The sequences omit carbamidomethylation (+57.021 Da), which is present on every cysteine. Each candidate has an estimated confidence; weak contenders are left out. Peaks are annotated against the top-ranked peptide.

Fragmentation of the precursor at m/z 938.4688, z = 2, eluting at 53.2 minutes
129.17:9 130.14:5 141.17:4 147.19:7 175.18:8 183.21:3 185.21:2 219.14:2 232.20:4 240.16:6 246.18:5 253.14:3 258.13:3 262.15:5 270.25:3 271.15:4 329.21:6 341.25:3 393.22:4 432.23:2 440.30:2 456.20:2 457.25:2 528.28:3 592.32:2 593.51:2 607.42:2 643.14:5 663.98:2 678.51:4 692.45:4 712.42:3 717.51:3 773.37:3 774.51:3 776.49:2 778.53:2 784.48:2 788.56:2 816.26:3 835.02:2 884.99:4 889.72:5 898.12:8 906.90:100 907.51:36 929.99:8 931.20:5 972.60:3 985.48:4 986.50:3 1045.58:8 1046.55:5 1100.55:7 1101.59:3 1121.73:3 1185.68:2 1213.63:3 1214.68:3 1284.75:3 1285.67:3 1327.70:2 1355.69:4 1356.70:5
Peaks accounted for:
y1: 147.19
y2: 246.18
y3: 393.22
y5: 592.32
y7: 776.49
b3: 258.13
b7: 773.37
b9: 985.48
b10: 1100.55
b11: 1213.63
b12: 1284.75
b13: 1355.69
y1-H2O: 129.17
b3-H2O: 240.16
a4: 329.21
a13: 1327.70
b10 iso1: 1101.59
b11 iso1: 1214.68
b12 iso1: 1285.67
Shortlist:
#1 GSLVEMRPDDLAAQM[Oxidation]VK, probability 99%
Elemental formula: C78H134N22O27S2 | Monoisotopic mass: 1874.9230 Da | Bonds covered: 10 of 16 | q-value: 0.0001 | Protein match: Beta-ketoadipyl CoA thiolase (MSMEG_5273, A0R2Y1) | Protein positions: 20-36

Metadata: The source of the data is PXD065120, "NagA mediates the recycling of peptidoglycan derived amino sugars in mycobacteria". Material from Mycolicibacterium smegmatis was analysed. Experimental condition: material: whole cells; medium: Middlebrook 7H9; time: mid-exponential phase (OD600 0.8); genotype: nagA deletion mutant. Proteins were digested with trypsin. Note that the instrument was Orbitrap Fusion. Low-resolution MS/MS; allow 0.5 m/z on fragment masses.